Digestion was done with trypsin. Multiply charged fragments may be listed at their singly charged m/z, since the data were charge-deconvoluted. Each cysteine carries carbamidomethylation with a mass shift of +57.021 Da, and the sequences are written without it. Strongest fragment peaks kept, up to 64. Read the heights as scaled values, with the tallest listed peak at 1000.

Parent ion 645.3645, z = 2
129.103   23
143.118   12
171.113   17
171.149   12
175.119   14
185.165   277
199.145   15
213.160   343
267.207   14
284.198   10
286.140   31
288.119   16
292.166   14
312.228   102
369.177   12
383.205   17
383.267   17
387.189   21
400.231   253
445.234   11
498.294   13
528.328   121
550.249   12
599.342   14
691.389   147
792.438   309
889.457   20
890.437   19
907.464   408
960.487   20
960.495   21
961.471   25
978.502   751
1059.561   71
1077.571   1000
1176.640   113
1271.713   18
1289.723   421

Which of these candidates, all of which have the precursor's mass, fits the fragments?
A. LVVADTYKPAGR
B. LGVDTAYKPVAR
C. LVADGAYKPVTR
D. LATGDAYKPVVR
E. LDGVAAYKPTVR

LVVADTYKPAGR, labeled A.

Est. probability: 99%
Fragment matches: 143.118 (internal-VA-CO), 171.113 (internal-VA), 171.149 (internal-VV-CO), 175.119 (y1), 185.165 (a2), 199.145 (internal-VV), 213.160 (b2), 286.140 (internal-VAD), 288.119 (internal-ADT), 292.166 (internal-YK), 312.228 (b3), 383.205 (y4-NH3), 383.267 (b4), 387.189 (internal-VADT), 400.231 (y4), 445.234 (y8-H2O++), 498.294 (b5), 528.328 (y5), 599.342 (b6), 691.389 (y6), 792.438 (y7), 889.457 (y8-H2O), 890.437 (y8-NH3), 907.464 (y8), 960.487 (y9-H2O), 961.471 (y9-NH3), 978.502 (y9), 1059.561 (y10-H2O), 1077.571 (y10), 1176.640 (y11), 1289.723 (parent)